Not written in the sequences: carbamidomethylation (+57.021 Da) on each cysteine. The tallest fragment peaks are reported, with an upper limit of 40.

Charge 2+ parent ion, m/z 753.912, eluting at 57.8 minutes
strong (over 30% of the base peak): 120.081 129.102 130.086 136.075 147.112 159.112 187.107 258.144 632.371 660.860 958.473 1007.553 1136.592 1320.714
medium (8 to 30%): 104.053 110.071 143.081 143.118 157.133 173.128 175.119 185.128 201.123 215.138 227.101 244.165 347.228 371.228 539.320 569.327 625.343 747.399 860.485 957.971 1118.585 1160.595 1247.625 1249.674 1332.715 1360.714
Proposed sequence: SVALEFLDRESIK
ID confidence: firm, 99%
Modifications: none | Formula: C67H111N17O22 | Intensity explained: 81% | Backbone bonds with an ion: 10 of 12 | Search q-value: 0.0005 | Neutral mass: 1505.809 Da | Specificity: one end was not made by the enzyme
Peak identities:
120.081: imm(F)
129.102: y1-H2O
130.086: y1-NH3
147.112: y1
157.133: internal AL-CO
159.112: a2
173.128: internal SI-CO
185.128: internal AL
187.107: b2
201.123: internal SI
258.144: b3
347.228: y3
371.228: b4
625.343: y10(2+)
632.371: y5
660.860: y11(2+)
747.399: y6
860.485: y7
1007.553: y8
1118.585: y9-H2O
1136.592: y9
1160.595: b10
1247.625: b11
1249.674: y10
1320.714: y11
1332.715: a12
1360.714: b12

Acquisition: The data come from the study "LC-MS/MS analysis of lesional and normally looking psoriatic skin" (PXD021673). The sample originates from Homo sapiens. Sample conditions: material: healthy skin; clinical group: healthy volunteer. Proteolysis: trypsin. Spectra were acquired by HCD fragmentation; the instrument was Q Exactive.